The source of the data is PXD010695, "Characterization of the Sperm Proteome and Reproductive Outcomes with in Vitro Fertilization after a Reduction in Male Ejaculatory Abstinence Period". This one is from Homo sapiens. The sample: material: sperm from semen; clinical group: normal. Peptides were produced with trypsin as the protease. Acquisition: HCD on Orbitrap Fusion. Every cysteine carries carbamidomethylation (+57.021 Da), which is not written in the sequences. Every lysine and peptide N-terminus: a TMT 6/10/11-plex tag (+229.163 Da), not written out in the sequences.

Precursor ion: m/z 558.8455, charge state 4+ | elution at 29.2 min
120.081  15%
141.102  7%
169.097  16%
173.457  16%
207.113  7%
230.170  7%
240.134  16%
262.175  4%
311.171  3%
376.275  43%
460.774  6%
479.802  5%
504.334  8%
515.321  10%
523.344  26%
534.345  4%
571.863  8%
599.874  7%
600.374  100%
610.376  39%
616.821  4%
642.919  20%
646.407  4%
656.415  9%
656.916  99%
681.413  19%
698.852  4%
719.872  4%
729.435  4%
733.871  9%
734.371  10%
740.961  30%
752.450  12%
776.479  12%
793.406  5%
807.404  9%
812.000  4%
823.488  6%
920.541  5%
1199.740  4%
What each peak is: 376.28 y1 +K | 523.34 y2 +F | 262.18 y2²⁺ | 610.38 y3 +S | 681.41 y4 +A | 752.45 y5 +A | 823.49 y6 +A | 920.54 y7 +P | 460.77 y7²⁺ | 479.80 b4²⁺ | 515.32 b5²⁺ +A | 571.86 b6²⁺ +L | 1199.74 b7 +G | 600.37 b7²⁺ | 656.92 b8²⁺ +I | 740.96 b10²⁺ +PA | 776.48 b11²⁺ +A | 812.00 b12²⁺ +A | 141.10 int(PA-CO) | 169.10 int(PA) | 240.13 int(PAA) | 311.17 int(PAAA) | 120.08 imm. F | 230.17 cleaved tag
Rank 1: ELKEALGIPAAASFK
Certainty: very strong, 99%
Formula: C95[13C]12H177N20[15N]3O27
Precursor error: +1.4 ppm
Bonds covered: 11 of 14
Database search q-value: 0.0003
Species: Homo sapiens
Order not fixed by the main ion series: E1-E4